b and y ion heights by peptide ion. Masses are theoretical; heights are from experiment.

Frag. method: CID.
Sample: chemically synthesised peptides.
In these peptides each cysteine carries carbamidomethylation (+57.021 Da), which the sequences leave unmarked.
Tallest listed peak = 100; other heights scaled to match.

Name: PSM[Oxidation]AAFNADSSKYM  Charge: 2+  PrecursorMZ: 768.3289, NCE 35
[313.122, 26][y2+] [332.127, 8][b3+] [401.176, 1][y7++] [403.165, 16][b4+] [441.217, 12][y3+]
[458.197, 4][y8++] [474.202, 24][b5+] [528.249, 13][y4+] [567.250, 3][y10++] [612.272, 6][b12++]
[615.281, 42][y5+] [621.270, 32][b6+] [676.286, 25][y12++] [693.803, 100][b13++] [719.802, 10][y13++]
[730.308, 32][y6+] [735.313, 36][b7+] [801.345, 23][y7+] [806.350, 19][b8+] [915.388, 50][y8+]
[921.377, 47][b9+] [1008.409, 12][b10+] [1062.456, 60][y9+] [1095.441, 18][b11+] [1133.493, 33][y10+]
[1204.530, 26][y11+] [1223.536, 54][b12+] [1351.566, 9][y12+] [1386.599, 2][b13+] [1438.598, 6][y13+]

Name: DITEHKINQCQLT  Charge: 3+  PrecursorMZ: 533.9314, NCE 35
[229.118, 13][b2+] [233.150, 4][y2+] [298.637, 1][b5++] [330.166, 4][b3+] [361.208, 1][y3+]
[362.685, 1][b6++] [419.227, 6][b7++] [459.209, 3][b4+] [476.248, 3][b8++] [521.239, 3][y4+]
[540.278, 7][b9++] [571.293, 2][y9++] [596.267, 6][b5+] [620.293, 6][b10++] [635.814, 3][y10++]
[684.322, 100][b11++] [686.338, 22][y11++] [724.362, 3][b6+] [763.340, 1][y6+] [837.446, 1][b7+]
[876.424, 1][y7+] [951.489, 1][b8+] [1004.519, 1][y8+] [1079.548, 1][b9+] [1141.578, 1][y9+]
[1239.579, 1][b10+]

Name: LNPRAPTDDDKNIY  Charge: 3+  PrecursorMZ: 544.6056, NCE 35
[182.081, 17][y1+] [228.134, 100][b2+] [241.148, 1][b4++] [269.155, 1][y4++] [295.165, 2][y2+]
[325.187, 2][b3+] [325.193, 2][b6++] [375.716, 4][b7++] [384.182, 2][y6++] [409.208, 2][y3+]
[433.230, 6][b8++] [441.696, 2][y7++] [481.288, 2][b4+] [490.743, 4][b9++] [537.303, 1][y4+]
[548.257, 1][b10++] [552.325, 3][b5+] [576.264, 1][y10++] [612.304, 37][b11++] [649.378, 1][b6+]
[652.330, 10][y5+] [654.315, 5][y11++] [669.326, 7][b12++] [702.841, 21][y12++] [725.868, 98][b13++]
[750.426, 4][b7+] [759.863, 28][y13++] [767.357, 11][y6+] [865.453, 2][b8+] [882.384, 9][y7+]
[980.480, 1][b9+] [983.432, 2][y8+] [1080.484, 1][y9+] [1095.506, 1][b10+] [1151.521, 1][y10+]
[1223.601, 2][b11+]

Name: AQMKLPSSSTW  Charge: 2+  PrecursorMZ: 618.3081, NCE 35
[200.103, 22][b2+] [205.097, 29][y1+] [286.665, 4][b5++] [306.145, 16][y2+] [331.143, 15][b3+]
[335.191, 1][b6++] [378.707, 3][b7++] [393.177, 8][y3+] [422.223, 3][b8++] [453.240, 4][y8++]
[459.238, 30][b4+] [465.739, 9][b9++] [480.209, 11][y4+] [516.263, 55][b10++] [567.241, 9][y5+]
[572.323, 100][b5+] [582.790, 11][y10++] [664.294, 91][y6+] [669.375, 8][b6+] [756.407, 17][b7+]
[777.378, 39][y7+] [843.439, 21][b8+] [905.473, 34][y8+] [930.471, 24][b9+] [1031.519, 63][b10+]
[1036.513, 68][y9+]

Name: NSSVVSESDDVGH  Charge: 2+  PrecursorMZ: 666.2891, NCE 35
[202.082, 4][b2+] [213.098, 2][y2+] [289.114, 2][b3+] [312.167, 3][y3+] [388.183, 11][b4+]
[423.167, 1][y8++] [427.194, 3][y4+] [472.701, 2][y9++] [487.251, 16][b5+] [522.236, 1][y10++]
[542.221, 8][y5+] [565.752, 12][y11++] [574.283, 10][b6+] [609.268, 4][y12++] [629.253, 33][y6+]
[703.326, 8][b7+] [758.295, 35][y7+] [790.358, 3][b8+] [845.327, 79][y8+] [905.385, 2][b9+]
[944.396, 100][y9+] [1020.412, 3][b10+] [1043.464, 14][y10+] [1119.480, 3][b11+] [1130.496, 13][y11+]
[1176.501, 1][b12+] [1217.528, 1][y12+]

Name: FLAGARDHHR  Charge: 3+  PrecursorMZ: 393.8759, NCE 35
[175.119, 1][y1+] [225.122, 1][y3++] [261.160, 12][b2+] [282.635, 1][y4++] [312.178, 1][y2+]
[332.197, 2][b3+] [366.195, 1][b7++] [396.205, 1][y6++] [424.715, 7][y7++] [434.725, 1][b8++]
[449.237, 2][y3+] [460.234, 100][y8++] [460.255, 100][b5+] [503.254, 2][b9++] [516.776, 7][y9++]
[564.264, 1][y4+] [616.357, 1][b6+] [731.383, 1][b7+] [868.442, 1][b8+]

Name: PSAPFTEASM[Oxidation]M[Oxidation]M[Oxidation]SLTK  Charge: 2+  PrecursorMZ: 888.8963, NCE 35
[248.160, 1][y2+] [256.129, 2][b3+] [353.182, 1][b4+] [361.245, 3][y3+] [448.277, 6][y4+]
[500.250, 5][b5+] [524.230, 1][y9++] [595.312, 6][y5+] [601.298, 4][b6+] [639.275, 2][y11++]
[712.809, 10][y12++] [730.341, 18][b7+] [742.347, 9][y6+] [761.335, 100][y13++] [796.854, 38][y14++]
[801.378, 11][b8+] [840.370, 3][y15++] [976.415, 32][y8+] [1035.445, 3][b10+] [1047.452, 39][y9+]
[1176.495, 21][y10+] [1182.481, 2][b11+] [1277.542, 22][y11+] [1329.516, 3][b12+] [1416.548, 2][b13+]
[1424.611, 5][y12+] [1521.663, 28][y13+] [1529.632, 7][b14+] [1592.700, 2][y14+] [1630.680, 6][b15+]
[1679.733, 1][y15+]

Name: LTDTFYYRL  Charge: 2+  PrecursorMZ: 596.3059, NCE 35
[215.139, 16][b2+] [288.203, 14][y2+] [330.166, 8][b3+] [381.203, 1][y5++] [431.214, 24][b4+]
[451.266, 37][y3+] [489.240, 1][y7++] [530.759, 55][b8++] [539.764, 4][y8++] [578.282, 58][b5+]
[614.330, 100][y4+] [741.345, 12][b6+] [761.398, 53][y5+] [862.446, 25][y6+] [904.409, 7][b7+]
[977.473, 72][y7+] [1060.510, 6][b8+] [1078.520, 9][y8+]

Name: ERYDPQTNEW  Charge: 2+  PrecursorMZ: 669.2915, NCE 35
[205.097, 16][y1+] [286.151, 5][b2+] [331.151, 1][b5++] [334.140, 11][y2+] [395.180, 1][b6++]
[448.183, 18][y3+] [449.214, 10][b3+] [502.725, 4][b8++] [549.230, 40][y4+] [564.241, 94][b4+]
[567.247, 98][b9++] [604.770, 4][y9++] [661.294, 100][b5+] [677.289, 1][y5+] [774.342, 71][y6+]
[789.353, 48][b6+] [889.369, 7][y7+] [890.400, 42][b7+] [1004.443, 40][b8+] [1052.432, 10][y8+]
[1133.486, 85][b9+] [1208.533, 1][y9+]

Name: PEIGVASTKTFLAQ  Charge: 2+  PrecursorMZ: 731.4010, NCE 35
[218.114, 5][y2+] [227.103, 12][b2+] [331.198, 6][y3+] [340.187, 23][b3+] [397.208, 10][b4+]
[442.248, 2][b9++] [448.248, 1][y8++] [478.266, 8][y4+] [483.766, 1][y9++] [496.277, 52][b5+]
[533.301, 1][y10++] [566.306, 7][b11++] [567.314, 54][b6+] [579.314, 5][y5+] [618.353, 14][y12++]
[622.848, 8][b12++] [654.346, 26][b7+] [658.366, 32][b13++] [707.409, 27][y6+] [755.393, 11][b8+]
[808.456, 30][y7+] [883.488, 13][b9+] [895.488, 68][y8+] [966.525, 100][y9+] [984.536, 15][b10+]
[1065.594, 11][y10+] [1122.615, 31][y11+] [1131.604, 25][b11+] [1235.699, 21][y12+] [1244.688, 48][b12+]
[1315.726, 70][b13+] [1364.742, 1][y13+]